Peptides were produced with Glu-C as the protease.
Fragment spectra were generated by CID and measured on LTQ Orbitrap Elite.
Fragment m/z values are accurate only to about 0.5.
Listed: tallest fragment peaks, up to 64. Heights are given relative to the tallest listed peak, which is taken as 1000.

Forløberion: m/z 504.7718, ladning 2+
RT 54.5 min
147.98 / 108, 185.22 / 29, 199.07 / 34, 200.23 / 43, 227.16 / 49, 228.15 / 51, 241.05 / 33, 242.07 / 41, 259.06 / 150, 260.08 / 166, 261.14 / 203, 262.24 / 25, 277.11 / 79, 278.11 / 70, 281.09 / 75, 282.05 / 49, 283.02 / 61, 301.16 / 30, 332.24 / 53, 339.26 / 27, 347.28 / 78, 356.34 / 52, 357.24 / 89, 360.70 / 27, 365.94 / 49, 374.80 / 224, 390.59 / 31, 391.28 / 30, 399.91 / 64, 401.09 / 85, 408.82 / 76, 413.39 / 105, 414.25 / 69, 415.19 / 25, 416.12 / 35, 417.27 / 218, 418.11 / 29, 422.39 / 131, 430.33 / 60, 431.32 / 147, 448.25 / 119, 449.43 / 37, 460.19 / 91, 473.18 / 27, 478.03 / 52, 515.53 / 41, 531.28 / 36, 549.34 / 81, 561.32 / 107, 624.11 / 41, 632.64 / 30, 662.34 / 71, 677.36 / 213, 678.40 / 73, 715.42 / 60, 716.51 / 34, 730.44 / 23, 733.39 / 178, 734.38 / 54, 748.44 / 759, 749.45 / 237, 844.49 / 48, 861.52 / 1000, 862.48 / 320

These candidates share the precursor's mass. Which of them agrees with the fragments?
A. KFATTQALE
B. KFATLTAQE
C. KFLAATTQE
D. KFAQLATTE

A

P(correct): 99%
Fragment ions:
y1	147.98
b2-17	259.06
y2	261.14
y3	332.24
b3	347.28
b7^2	374.80
b4-18	430.33
b4-17 or b8^2	431.32
b4	448.25
b4+i	449.43
y4	460.19
b5-18	531.28
b5	549.34
y5	561.32
y6	662.34
b6	677.36
b6+i	678.40
y7-18	715.42
y7-18+i	716.51
b7-18	730.44
y7	733.39
y7+i	734.38
b7	748.44
b7+i	749.45
b8-17	844.49
b8	861.52
b8+i	862.48